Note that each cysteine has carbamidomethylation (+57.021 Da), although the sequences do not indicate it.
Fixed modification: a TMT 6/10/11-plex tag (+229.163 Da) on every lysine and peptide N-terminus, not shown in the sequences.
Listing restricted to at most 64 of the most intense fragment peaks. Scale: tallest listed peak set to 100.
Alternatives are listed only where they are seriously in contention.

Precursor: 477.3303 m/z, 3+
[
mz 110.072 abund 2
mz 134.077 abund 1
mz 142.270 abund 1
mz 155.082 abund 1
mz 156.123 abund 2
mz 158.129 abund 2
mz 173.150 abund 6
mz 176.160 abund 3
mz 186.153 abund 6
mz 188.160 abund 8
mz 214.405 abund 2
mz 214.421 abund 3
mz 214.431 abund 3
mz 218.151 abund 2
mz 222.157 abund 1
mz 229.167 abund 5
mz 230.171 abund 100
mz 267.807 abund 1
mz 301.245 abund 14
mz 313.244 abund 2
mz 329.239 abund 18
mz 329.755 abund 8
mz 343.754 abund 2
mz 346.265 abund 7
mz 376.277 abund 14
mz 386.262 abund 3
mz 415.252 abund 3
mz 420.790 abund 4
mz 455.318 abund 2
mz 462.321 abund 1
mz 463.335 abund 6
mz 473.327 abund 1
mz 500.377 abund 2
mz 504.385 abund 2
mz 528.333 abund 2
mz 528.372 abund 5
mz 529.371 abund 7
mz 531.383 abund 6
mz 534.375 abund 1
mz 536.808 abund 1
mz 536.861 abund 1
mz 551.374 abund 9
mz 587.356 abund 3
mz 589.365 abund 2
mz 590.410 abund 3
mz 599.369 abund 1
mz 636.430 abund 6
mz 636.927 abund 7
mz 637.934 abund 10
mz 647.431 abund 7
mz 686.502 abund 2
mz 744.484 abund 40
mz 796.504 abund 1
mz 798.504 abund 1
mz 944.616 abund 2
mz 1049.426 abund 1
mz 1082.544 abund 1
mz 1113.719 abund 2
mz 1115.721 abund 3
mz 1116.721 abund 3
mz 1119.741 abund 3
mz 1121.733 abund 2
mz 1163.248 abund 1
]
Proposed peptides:
* VKPGLTK | probable, 95%
Modifications: only the fixed ones
Elemental formula: C58[13C]12H123N12[15N]3O15
Intensity explained: 57%
Bonds covered: 5 of 6
Protein: Protein cordon-bleu (Cobl, Q5NBX1)
Location: 143-149
Neutral mass: 1428.969 Da
Residues whose order the peaks leave open: L5-T6
Annotated peaks: y1 at 376.28; y3 at 590.41; y4 at 647.43; y5 at 744.48; y6^2 at 551.37; b1 at 329.24; b2 at 686.50; b2^2 at 343.75; b4^2 at 420.79; a1 at 301.25; tag ion at 230.17

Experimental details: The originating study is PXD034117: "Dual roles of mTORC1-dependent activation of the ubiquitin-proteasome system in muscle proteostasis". The sample material stems from Mus musculus. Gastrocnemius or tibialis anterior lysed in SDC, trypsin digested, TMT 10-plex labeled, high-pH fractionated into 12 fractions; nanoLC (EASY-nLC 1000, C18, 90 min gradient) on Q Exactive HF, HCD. Peptides were produced with trypsin as the protease. MS used: Q Exactive HF.